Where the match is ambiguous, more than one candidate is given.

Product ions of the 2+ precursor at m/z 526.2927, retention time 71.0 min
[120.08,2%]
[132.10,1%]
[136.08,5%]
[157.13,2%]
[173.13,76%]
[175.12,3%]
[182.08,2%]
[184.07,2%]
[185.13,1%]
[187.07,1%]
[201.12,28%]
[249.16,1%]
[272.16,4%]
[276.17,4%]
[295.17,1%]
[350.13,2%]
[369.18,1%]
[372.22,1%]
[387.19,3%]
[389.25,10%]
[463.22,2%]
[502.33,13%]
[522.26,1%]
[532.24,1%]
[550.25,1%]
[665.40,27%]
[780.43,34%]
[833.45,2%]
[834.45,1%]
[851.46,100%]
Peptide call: SLADYILTR
Chance of being right: 99%
Modified residues: none; Chemical formula: C47H78N12O15; Explained intensity: 97%; Bond coverage: 7 of 8; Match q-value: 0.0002; Observed mass: 1050.571 Da; Residues the ladder does not order: S1-L2
Fragment assignments:
[120.08,2%] ?
[132.10,1%] ?
[136.08,5%] Imm-Y
[157.13,2%] internal LA-28
[173.13,76%] a2
[175.12,3%] y1
[182.08,2%] ?
[184.07,2%] ?
[185.13,1%] internal LA
[187.07,1%] internal AD
[201.12,28%] b2
[249.16,1%] ?
[272.16,4%] b3
[276.17,4%] y2
[295.17,1%] ?
[350.13,2%] internal ADY
[369.18,1%] b4-18
[372.22,1%] y3-17
[387.19,3%] b4
[389.25,10%] y3
[463.22,2%] internal LADY
[502.33,13%] y4
[522.26,1%] a5
[532.24,1%] b5-18
[550.25,1%] b5
[665.40,27%] y5
[780.43,34%] y6
[833.45,2%] y7-18
[834.45,1%] ?
[851.46,100%] y7

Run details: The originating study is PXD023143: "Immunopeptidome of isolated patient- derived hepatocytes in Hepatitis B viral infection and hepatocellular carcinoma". The specimen is from Homo sapiens. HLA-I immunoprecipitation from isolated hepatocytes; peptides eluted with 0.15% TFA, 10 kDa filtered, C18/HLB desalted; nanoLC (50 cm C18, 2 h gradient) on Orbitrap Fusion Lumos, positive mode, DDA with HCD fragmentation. No protease digestion was performed before the peptides were measured. MS2 spectra: HCD, acquired on Orbitrap Fusion Lumos.